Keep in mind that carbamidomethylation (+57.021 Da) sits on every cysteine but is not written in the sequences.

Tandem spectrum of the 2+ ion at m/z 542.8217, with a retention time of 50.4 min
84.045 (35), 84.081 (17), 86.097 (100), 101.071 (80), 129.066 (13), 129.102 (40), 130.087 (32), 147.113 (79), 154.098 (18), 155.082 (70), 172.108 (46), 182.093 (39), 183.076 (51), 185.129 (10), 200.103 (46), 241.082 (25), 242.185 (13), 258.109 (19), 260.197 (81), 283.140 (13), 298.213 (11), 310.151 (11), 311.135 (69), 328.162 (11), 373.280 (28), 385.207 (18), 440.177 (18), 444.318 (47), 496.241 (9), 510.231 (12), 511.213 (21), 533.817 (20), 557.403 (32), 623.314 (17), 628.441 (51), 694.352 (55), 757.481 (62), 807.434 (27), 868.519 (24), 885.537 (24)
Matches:
1) QAQEALAILK	99%
Formula: C48H85N13O15
Error: +0.0 ppm
Share of listed intensity explained: 89%
Backbone bonds with an ion: 8 of 9
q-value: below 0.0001
Protein: 50S ribosomal protein L22 (rplV, A0ACD4B4S6)
Residues: 29-38
Order not shown by the fragments: Q1-A2
Fragment annotation:
84.045 35 Imm-E-H2O
84.081 17 Imm-K-NH3
86.097 100 Imm-L/I
101.071 80 a1
129.066 13 none
129.102 40 y1-H2O
130.087 32 y1-NH3
147.113 79 y1
154.098 18 none
155.082 70 none
172.108 46 a2
182.093 39 b2-H2O
183.076 51 b2-NH3
185.129 10 int(AL)
200.103 46 b2
241.082 25 none
242.185 13 y2-H2O
258.109 19 int(QE)
260.197 81 y2
283.140 13 none
298.213 11 int(LAI)
310.151 11 b3-H2O
311.135 69 b3-NH3
328.162 11 b3
373.280 28 y3
385.207 18 int(EALA)
440.177 18 b4-NH3
444.318 47 y4
496.241 9 none
510.231 12 b5-H2O
511.213 21 b5-NH3
533.817 20 parent-H2O++
557.403 32 y5
623.314 17 b6-H2O
628.441 51 y6
694.352 55 b7-H2O
757.481 62 y7
807.434 27 b8-H2O
868.519 24 y8-NH3
885.537 24 y8

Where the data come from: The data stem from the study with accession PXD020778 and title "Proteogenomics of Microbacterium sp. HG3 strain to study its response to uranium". Material from Microbacterium sp. was analysed. The peptides come from proteins digested with trypsin. Tandem mass spectra were obtained on Q Exactive HF.